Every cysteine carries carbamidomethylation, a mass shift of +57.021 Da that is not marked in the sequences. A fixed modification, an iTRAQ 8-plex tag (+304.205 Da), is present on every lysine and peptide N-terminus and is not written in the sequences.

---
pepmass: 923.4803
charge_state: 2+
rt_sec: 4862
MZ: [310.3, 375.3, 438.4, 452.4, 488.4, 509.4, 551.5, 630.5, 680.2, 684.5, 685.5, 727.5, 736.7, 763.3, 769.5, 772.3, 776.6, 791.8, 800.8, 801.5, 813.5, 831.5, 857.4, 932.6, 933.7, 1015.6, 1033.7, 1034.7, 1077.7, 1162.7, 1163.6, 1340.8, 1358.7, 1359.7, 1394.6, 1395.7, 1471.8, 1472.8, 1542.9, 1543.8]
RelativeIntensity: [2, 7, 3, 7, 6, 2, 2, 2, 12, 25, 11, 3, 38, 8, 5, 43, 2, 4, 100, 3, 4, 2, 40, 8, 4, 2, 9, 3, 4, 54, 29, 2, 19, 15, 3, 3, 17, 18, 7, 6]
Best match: FGPYYTEPVIAGLD, 0.99
Molecular formula: C81[13C]7H128N17[15N]O25 | Mass error: -2.3 ppm | Matched intensity: 51% | Neutral mass: 1844.946 Da | Residues the ladder does not order: P3-Y4, P8-V9, G12-D14
What each peak is:
mz,ion
375.3,y4
452.4,b1
488.4,y5
509.4,b2
684.5,y7
685.5,y7 isotope
769.5,b4
813.5,y8
932.6,b5
933.7,b5 isotope
1015.6,b6-H2O
1033.7,b6
1034.7,b6 isotope
1077.7,y10
1162.7,b7
1163.6,b7 isotope
1340.8,b9-H2O
1358.7,b9
1359.7,b9 isotope
1394.6,y13
1395.7,y13 isotope
1471.8,b10
1472.8,b10 isotope
1542.9,b11
1543.8,b11 isotope

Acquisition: The analysed material came from Rattus rattus. The sample: material: INS-1E insulinoma cells; strain: INS-1E. Enzymatic digestion was performed using trypsin. Recorded with CID fragmentation (instrument: LTQ Orbitrap Velos). The fragment scans are low resolution (about ±0.5 m/z).